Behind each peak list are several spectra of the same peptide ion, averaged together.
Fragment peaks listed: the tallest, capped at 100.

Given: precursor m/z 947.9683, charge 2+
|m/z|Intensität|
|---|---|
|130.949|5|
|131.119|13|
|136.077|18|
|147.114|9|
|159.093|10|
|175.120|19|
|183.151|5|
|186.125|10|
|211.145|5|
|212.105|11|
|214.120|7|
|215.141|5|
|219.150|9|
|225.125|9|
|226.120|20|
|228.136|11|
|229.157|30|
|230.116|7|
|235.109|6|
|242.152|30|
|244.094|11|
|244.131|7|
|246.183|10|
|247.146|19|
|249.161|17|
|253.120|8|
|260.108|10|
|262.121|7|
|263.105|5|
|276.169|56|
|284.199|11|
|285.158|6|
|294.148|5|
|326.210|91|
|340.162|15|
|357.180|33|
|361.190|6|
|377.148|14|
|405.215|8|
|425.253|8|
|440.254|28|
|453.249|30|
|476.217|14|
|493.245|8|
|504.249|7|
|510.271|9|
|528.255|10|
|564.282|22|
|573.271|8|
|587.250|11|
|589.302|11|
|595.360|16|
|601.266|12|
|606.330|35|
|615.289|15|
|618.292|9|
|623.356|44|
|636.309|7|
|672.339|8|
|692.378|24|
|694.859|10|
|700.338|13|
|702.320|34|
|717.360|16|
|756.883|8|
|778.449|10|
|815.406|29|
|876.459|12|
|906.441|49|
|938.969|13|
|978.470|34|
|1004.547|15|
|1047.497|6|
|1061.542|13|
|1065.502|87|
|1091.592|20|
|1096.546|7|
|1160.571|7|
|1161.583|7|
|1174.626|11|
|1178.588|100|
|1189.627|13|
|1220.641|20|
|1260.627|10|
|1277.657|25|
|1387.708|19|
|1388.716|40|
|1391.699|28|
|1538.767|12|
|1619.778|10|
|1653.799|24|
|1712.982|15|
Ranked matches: {"LQDFNVLSYISSHDTR": "99%"}
Modifications: none; Monoisotopic mass: 1893.9221 Da
Labelled peaks: imm(Y) = 136.077, y1 = 175.120, NV-CO internal = 186.125, NV internal = 214.120, b2-NH3 = 225.125, DF-CO internal = 235.109, b2 = 242.152, QD internal = 244.094, FN internal = 262.121, DF internal = 263.105, y2 = 276.169, b3 = 357.180, FNV internal = 361.190, DFN internal = 377.148, DFNV internal = 476.217, b4 = 504.249, y4 = 528.255, b5-NH3 = 601.266, y5 = 615.289, b5 = 618.292, b6-NH3 = 700.338, y6 = 702.320, b6 = 717.360, y7 = 815.406, precursor-H2O²⁺ = 938.969, y8 = 978.470, y9-H2O = 1047.497, y9 = 1065.502, y10-H2O = 1160.571, y10-H2O iso1 = 1161.583, y10 = 1178.588, y11-NH3 = 1260.627, y11 = 1277.657, y12 = 1391.699, y13 = 1538.767, b14 = 1619.778, y14 = 1653.799

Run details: Sample source (organism): Escherichia coli. Fragmentation | HCD.